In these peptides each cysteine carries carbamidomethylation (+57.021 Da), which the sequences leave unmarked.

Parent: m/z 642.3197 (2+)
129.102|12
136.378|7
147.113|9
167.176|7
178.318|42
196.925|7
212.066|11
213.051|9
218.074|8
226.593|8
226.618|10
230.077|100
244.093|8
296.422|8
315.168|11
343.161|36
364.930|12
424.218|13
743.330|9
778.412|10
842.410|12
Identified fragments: 129.102: y1-18; 147.113: y1; 212.066: b2-18; 213.051: b2-17; 230.077: b2; 315.168: a3; 343.161: b3; 424.218: y4; 743.330: y7; 778.412: y8-64; 842.410: y8
Putative IDs:
- DNLVVM[+15.9949]ATGYGK, 99%
Error: +1.6 ppm
Explained intensity: 67%
Bond coverage: 6 of 11
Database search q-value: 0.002
Measured neutral mass: 1282.625 Da
Order taken from the database: D1-N2, M6-T8, G9-G11

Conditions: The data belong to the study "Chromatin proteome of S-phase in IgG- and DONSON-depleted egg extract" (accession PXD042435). Organism: Xenopus laevis. Sample details: material: egg extract replicating chromatin; fraction: band 04. Enzymatic digestion was performed using trypsin. Acquisition was done on Orbitrap Fusion Lumos.